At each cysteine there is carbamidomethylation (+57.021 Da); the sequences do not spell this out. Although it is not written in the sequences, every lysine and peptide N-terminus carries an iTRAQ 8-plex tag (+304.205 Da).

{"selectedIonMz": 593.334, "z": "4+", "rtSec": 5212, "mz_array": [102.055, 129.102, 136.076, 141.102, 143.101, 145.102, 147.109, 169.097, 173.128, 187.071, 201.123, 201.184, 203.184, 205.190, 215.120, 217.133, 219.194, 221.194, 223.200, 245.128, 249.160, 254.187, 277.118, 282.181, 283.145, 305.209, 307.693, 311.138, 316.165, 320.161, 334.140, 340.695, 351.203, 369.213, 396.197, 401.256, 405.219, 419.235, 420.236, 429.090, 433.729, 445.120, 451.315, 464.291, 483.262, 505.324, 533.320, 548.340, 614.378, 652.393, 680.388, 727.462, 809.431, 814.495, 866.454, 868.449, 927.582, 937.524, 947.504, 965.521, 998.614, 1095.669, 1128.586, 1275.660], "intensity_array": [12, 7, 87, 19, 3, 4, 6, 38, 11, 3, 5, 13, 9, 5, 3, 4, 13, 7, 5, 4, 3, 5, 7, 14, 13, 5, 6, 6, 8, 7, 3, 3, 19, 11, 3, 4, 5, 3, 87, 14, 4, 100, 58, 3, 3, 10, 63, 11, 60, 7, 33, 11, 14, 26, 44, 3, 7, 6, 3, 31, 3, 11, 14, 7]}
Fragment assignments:
451.315	y1 +K
614.378	y2 +Y
307.693	y2^2
727.462	y3 +L
814.495	y4 +S
927.582	y5 +I
464.291	y5^2
998.614	y6 +A
1095.669	y7 +P
548.340	y7^2
420.236	b1 +D
533.320	b2 +I
680.388	b3 +F
809.431	b4 +E
866.454	b5 +G
965.521	b6 +V
1128.586	b7 +Y
1275.660	b8 +F
947.504	b6-H2O
505.324	a2
652.393	a3
937.524	a6
141.102	int PA-CO
169.097	int PA
173.128	int IS-CO
187.071	int EG
201.123	int IS
217.133	int FP-CO
245.128	int FP
277.118	int FE
282.181	int PAI
283.145	int YF-CO
311.138	int YF
316.165	int FPA
320.161	int GVY
334.140	int FEG
369.213	int PAIS
102.055	imm E
136.076	imm Y
305.209	whole tag
Sequence: DIFEGVYFPAISLYK [very high]
Formula: C101[13C]14H172N22[15N]2O29
Share of listed intensity explained: 76%
Bonds covered: 14 of 14
Protein: ASH2 like histone lysine methyltransferase complex subunit (Ash2l, A0A0G2JT90)
Protein positions: 557-571
Observed mass: 2369.307 Da

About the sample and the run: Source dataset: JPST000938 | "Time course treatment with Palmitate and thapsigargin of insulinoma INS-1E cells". Sample species: Rattus rattus. Sample details: material: INS-1E insulinoma cells; strain: INS-1E. The peptides result from digestion with trypsin. Which instrument and fragmentation? LTQ Orbitrap Velos and HCD.